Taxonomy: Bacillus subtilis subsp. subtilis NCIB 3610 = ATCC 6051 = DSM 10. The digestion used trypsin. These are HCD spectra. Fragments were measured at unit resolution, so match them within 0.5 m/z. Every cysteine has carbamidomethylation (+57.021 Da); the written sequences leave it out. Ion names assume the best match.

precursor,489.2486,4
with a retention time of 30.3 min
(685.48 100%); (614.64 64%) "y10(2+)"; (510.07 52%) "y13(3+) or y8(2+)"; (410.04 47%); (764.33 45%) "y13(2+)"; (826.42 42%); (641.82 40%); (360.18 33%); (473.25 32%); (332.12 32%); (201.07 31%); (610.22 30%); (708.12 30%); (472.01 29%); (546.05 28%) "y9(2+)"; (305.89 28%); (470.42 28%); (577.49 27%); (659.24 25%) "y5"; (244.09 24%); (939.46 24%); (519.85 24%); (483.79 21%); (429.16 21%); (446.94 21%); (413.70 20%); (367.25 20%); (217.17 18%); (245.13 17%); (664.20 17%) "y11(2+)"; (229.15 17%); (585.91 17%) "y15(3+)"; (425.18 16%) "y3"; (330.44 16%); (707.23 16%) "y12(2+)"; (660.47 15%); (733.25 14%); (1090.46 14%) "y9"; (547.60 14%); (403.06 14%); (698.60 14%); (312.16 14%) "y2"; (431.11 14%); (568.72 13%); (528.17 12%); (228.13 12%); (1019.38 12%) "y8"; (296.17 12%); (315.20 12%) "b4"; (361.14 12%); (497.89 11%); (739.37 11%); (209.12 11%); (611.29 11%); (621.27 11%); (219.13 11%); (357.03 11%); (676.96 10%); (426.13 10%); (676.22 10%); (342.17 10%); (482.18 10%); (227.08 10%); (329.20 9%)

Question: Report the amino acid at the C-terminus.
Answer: R, that is, arginine.

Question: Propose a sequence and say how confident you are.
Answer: AGADILSVHAEACPHLHR (0.99)